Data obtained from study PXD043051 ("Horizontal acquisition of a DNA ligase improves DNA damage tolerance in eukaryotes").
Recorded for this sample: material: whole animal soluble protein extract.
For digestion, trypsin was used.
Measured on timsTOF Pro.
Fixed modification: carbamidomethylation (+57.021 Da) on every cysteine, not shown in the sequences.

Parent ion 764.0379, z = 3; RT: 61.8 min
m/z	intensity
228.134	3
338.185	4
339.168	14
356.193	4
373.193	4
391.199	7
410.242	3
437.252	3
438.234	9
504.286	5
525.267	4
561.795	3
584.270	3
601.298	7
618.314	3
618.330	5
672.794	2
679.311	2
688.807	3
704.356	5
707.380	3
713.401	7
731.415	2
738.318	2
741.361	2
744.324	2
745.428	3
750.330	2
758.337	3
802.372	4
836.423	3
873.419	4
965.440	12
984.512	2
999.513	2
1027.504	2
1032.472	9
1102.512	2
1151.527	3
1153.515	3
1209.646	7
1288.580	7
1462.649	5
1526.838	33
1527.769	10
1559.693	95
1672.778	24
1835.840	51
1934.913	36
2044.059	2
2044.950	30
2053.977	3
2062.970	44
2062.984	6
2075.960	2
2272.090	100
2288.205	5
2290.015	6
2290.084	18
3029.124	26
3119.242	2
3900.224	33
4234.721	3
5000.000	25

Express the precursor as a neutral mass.
Take the m/z, subtract 1.00728, multiply what remains by 3, and you get 2289.092 Da.

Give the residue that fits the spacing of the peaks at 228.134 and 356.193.
The distance between the peaks is 128.059, which fits the residue mass of glutamine (Q), 128.059.

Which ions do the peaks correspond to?
y5 (525.267); y7 (802.372); y8 (965.440); y9 (1151.527); y10 (1288.580); y12 (1462.649); y13 (1559.693); y14 (1672.778); y15 (1835.840); y16 (1934.913); y17 (2062.970); b2 (228.134); b3 (356.193); b5 (618.330); b6 (731.415); y11-18^2+ (679.311); y17-18 (2044.950); b3-18 (338.185); b3-17 (339.168); b4-18 (437.252); b4-17 (438.234); b5-17 (601.298); b6-18 (713.401); b9-18 (984.512); prec (2290.084); int QVY (391.199); int QVYI (504.286)

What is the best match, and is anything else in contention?
QVQVYIPSSHWYNYYSGAK
Posterior probability: 0.99
Runners-up: n/a

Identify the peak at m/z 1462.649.
Peak m/z 1462.649 -> y12: the last 12 residues (SSHWYNYYSGAK), charge 1+.